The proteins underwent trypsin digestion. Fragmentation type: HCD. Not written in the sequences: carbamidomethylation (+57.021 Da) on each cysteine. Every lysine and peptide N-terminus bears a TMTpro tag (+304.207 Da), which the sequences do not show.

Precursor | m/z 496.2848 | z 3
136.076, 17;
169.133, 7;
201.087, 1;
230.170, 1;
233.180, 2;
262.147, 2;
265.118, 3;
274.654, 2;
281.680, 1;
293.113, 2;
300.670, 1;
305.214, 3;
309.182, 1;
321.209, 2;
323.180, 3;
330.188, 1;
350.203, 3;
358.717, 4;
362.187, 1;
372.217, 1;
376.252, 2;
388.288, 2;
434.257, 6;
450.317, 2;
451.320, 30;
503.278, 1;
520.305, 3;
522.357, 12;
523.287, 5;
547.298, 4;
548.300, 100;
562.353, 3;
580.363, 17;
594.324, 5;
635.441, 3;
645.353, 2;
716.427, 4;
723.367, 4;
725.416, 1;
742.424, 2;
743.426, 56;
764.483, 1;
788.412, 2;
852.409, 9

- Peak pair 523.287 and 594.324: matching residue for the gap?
  Gap: 71.037 | Match: alanine (A) | Residue mass: 71.037

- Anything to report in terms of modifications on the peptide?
  Yes. Reportable: oxidation on M2.

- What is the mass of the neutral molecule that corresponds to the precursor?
  The expression (m/z − 1.00728) × 3 evaluates to 1485.833 Da.

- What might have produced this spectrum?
  AM[Oxidation]AEELAK
Estimated confidence: very high, 98%
Competing matches: none

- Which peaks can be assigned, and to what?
  451.320 is y1+ | 522.357 is y2+ | 635.441 is y3+ | 764.483 is y4+ | 376.252 is b1+ | 523.287 is b2+ | 594.324 is b3+ | 723.367 is b4+ | 852.409 is b5+ | 547.298 is y7-H2O++ | 788.412 is b5-CH4SO+ | 305.214 is whole tag